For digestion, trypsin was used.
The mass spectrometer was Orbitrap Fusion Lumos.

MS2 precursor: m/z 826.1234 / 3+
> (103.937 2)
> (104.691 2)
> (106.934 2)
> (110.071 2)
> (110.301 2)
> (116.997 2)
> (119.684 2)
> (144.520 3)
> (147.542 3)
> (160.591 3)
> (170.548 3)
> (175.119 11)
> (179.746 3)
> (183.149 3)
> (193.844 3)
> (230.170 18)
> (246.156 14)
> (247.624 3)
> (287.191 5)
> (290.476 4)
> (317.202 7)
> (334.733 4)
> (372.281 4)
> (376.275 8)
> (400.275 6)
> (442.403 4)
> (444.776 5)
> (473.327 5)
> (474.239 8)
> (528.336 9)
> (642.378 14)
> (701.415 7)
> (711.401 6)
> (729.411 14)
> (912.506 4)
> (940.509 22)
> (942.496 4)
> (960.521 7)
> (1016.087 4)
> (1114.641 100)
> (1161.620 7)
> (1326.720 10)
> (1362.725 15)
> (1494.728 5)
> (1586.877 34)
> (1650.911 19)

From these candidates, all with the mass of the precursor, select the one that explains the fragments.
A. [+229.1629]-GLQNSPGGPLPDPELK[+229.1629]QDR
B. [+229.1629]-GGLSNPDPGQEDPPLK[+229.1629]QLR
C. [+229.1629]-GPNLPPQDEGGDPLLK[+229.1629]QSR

Answer A: [+229.1629]-GLQNSPGGPLPDPELK[+229.1629]QDR. How many b and y ions does each candidate match? 12 for A, 2 for B and 2 for C.

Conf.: 99%
Peak identities:
y1: 175.119
y5++: 444.776
y7: 1114.641
y9: 1326.720
y13: 1650.911
b1: 287.191
b2: 400.275
b3: 528.336
b4: 642.378
b5: 729.411
b8: 940.509
b12: 1362.725
b5-H2O: 711.401
a2: 372.281
a5: 701.415
a8: 912.506
intact tag: 230.170